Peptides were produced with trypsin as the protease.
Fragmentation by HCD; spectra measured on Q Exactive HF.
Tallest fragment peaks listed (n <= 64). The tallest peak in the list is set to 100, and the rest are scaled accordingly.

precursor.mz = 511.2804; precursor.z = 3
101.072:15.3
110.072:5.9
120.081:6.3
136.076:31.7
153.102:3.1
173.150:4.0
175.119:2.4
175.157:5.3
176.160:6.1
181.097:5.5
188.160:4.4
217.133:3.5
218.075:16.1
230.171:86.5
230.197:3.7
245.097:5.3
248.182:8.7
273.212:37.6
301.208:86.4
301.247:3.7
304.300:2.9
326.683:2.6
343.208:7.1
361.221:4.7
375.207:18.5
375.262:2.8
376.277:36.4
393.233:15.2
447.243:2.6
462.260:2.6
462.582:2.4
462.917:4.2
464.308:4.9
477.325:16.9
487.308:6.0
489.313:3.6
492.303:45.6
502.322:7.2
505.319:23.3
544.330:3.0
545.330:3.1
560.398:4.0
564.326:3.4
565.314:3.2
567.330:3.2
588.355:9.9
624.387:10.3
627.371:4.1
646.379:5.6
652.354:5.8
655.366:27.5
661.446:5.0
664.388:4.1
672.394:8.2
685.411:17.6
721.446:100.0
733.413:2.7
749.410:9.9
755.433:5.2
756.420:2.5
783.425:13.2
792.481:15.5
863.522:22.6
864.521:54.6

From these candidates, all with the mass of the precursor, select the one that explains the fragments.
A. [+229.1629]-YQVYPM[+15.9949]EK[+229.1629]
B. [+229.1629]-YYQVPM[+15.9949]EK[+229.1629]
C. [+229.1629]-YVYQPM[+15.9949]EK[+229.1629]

The answer is C. Per candidate, the matched b and y ions number 8 for A, 8 for B and 10 for C.

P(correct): 99%
What each peak is:
* 101.072 = Q immonium
* 136.076 = Y immonium
* 230.171 = cleaved tag
* 326.683 = y3²⁺
* 343.208 = y4-CH4SO²⁺
* 375.207 = y4²⁺
* 376.277 = y1
* 393.233 = b1
* 464.308 = a2
* 487.308 = y2-H2O
* 492.303 = b2
* 505.319 = y2
* 588.355 = y3-CH4SO
* 627.371 = a3
* 652.354 = y3
* 655.366 = b3
* 685.411 = y4-CH4SO
* 749.410 = y4
* 755.433 = a4
* 783.425 = b4